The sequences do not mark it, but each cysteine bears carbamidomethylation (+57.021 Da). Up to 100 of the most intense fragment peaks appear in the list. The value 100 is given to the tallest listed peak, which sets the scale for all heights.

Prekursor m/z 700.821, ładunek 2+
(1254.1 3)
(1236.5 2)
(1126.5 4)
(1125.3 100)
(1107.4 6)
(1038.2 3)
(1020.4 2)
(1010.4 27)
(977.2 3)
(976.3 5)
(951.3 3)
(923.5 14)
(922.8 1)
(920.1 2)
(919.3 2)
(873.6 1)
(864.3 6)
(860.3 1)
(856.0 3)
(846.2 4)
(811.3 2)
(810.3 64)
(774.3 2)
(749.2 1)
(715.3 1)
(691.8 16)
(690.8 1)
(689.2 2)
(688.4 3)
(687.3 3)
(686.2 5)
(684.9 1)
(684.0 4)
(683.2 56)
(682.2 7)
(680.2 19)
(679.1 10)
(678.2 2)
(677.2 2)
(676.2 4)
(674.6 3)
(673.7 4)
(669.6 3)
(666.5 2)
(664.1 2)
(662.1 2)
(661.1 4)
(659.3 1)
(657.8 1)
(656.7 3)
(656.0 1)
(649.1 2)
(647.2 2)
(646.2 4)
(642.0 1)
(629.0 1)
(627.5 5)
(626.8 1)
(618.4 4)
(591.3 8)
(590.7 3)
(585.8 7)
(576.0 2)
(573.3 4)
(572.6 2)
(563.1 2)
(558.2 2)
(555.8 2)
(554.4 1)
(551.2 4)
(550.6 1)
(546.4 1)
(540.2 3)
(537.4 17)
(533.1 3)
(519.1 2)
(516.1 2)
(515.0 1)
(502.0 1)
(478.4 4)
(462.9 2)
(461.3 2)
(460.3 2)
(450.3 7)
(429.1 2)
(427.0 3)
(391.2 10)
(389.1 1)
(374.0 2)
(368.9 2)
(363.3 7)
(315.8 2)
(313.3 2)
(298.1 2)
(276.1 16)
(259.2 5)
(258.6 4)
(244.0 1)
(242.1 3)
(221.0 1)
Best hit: FQDSLICSSSEK
Chance of being right: 0.99
Elemental formula: C58H93N15O23S
Bond coverage: 6 of 11
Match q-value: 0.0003
Annotation: 276.1 is y_2 or b_2, 374.0 is b_3-NH3, 391.2 is b_3, 460.3 is b_4-H2O, 478.4 is b_4, 537.4 is y_5, 573.3 is b_5-H2O, 591.3 is b_5, 627.5 is y_11^2+, 679.1 is y_6-H2O, 680.2 is y_6-NH3, 686.2 is b_6-H2O, 691.8 is parent-H2O^2+, 810.3 is y_7, 811.3 is y_7 M+1, 846.2 is b_7-H2O, 864.3 is b_7, 923.5 is y_8, 951.3 is b_8, 1010.4 is y_9, 1020.4 is b_9-H2O, 1125.3 is y_10 or b_10

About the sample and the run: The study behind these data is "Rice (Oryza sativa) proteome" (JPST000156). Organism of origin: Oryza sativa. Conditions of this sample: material: undifferentiated cultured cells; extract: tryptic digest; fraction: IEF fraction 1. Protease: trypsin. Source instrument: LTQ Orbitrap. MS2 resolution: low (0.5 m/z tolerance).